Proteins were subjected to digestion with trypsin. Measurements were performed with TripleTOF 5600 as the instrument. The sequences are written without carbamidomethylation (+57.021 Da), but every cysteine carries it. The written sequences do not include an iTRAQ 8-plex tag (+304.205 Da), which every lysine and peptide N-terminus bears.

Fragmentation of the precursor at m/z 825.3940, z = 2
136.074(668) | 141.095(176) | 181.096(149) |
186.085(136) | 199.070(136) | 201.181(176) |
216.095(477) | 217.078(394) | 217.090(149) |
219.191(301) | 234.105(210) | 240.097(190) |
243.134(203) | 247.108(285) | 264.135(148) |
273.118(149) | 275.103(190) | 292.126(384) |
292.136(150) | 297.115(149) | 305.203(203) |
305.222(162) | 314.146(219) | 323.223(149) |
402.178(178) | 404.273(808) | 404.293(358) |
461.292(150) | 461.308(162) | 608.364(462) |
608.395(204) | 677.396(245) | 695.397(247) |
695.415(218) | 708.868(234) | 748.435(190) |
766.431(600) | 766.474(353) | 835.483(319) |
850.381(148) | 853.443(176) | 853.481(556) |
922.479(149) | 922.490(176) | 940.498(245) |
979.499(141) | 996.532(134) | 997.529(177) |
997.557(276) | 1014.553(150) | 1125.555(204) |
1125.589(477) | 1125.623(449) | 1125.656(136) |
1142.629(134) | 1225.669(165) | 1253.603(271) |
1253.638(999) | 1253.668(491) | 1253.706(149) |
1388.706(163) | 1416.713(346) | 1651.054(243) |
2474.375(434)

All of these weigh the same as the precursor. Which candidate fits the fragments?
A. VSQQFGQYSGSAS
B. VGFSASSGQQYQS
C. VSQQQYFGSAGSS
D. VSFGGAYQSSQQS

Select B (VGFSASSGQQYQS). Count of matched b and y ions: 1 for A, 12 for B, 1 for C and 4 for D.

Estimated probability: 0.99
What each peak is:
m/z 136.074: imm Y
m/z 186.085: int(GQ)
m/z 216.095: y2-H2O
m/z 217.078: y2-NH3
m/z 234.105: y2
m/z 264.135: int(QY-CO)
m/z 273.118: int(SGQ)
m/z 292.126: int(QY)
m/z 314.146: int(GQQ)
m/z 404.273: b1
m/z 461.308: b2
m/z 608.364: b3
m/z 677.396: b4-H2O
m/z 695.397: b4
m/z 748.435: b5-H2O
m/z 766.431: b5
m/z 853.481: b6
m/z 922.490: b7-H2O
m/z 940.498: b7
m/z 979.499: b8-H2O
m/z 997.529: b8
m/z 1125.589: b9
m/z 1253.638: b10
m/z 1388.706: a11
m/z 1416.713: b11